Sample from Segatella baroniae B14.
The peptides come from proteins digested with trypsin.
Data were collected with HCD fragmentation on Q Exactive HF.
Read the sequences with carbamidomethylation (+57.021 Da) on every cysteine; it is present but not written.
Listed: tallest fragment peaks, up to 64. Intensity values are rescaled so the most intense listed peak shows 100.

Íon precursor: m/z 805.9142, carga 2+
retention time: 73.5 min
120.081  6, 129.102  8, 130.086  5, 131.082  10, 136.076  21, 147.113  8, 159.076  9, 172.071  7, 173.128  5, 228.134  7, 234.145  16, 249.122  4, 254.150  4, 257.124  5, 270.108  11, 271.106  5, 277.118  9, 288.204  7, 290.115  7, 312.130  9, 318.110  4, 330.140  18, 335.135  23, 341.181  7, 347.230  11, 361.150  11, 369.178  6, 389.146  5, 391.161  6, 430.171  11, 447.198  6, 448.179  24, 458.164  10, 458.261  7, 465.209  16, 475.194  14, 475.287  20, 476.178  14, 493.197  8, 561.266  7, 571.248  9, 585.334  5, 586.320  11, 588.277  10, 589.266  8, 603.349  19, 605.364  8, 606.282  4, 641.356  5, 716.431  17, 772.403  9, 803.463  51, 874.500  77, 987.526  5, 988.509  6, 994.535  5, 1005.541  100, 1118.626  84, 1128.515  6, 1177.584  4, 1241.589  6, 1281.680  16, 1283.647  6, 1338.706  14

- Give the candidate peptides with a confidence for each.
  SANGYLMASLQQLSK [firm]

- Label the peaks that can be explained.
  147.113 y1; 234.145 y2; 347.230 y3; 475.287 y4; 603.349 y5; 716.431 y6; 803.463 y7; 874.500 y8; 1005.541 y9; 1118.626 y10; 1281.680 y11; 641.356 y11^2; 1338.706 y12; 159.076 b2; 330.140 b4; 606.282 b6; 129.102 y1-H2O; 130.086 y1-NH3; 458.261 y4-NH3; 585.334 y5-H2O; 586.320 y5-NH3; 987.526 y9-H2O; 988.509 y9-NH3; 312.130 b4-H2O; 475.194 b5-H2O; 476.178 b5-NH3; 588.277 b6-H2O; 589.266 b6-NH3; 131.082 a2; 172.071 NG internal; 257.124 QQ internal; 290.115 MAS internal; 335.135 NGY internal; 136.076 Imm-Y

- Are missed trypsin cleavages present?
  Zero missed sites.